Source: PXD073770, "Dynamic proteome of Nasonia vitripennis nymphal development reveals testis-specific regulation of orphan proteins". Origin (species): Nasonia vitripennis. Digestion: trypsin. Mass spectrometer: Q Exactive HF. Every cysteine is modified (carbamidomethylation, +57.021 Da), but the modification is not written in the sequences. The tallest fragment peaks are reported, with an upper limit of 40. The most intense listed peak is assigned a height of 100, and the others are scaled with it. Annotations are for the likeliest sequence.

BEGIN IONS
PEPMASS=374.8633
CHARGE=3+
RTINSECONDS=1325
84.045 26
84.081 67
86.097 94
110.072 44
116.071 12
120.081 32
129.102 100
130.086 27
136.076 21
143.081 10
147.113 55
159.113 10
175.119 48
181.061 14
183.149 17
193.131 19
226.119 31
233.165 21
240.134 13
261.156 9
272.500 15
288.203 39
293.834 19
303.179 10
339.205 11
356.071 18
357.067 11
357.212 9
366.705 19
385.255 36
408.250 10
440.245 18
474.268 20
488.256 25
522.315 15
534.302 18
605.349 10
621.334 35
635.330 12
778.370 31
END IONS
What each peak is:
175.119: y1 +R
288.203: y2 +L
385.255: y3 +P
193.131: y3++
522.315: y4 +H
440.245: y7++ +PIM(+15.99)
293.834: y7+++
605.349: y5-CH4SO
408.250: y7-CH4SO++
84.045: imm Q-NH3
86.097: imm L/I
110.072: imm H
Ranked matches:
- QDPIM(+15.99)HPLR: 99%
Mods: oxidation on M5 | Elemental formula: C48H79N15O14S | Precursor error: +2.6 ppm | Matched intensity: 36% | Backbone bonds with an ion: 5 of 8 | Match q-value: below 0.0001 | Precursor neutral mass: 1121.568 Da | Residues the ladder does not order: Q1-D2, P3-M5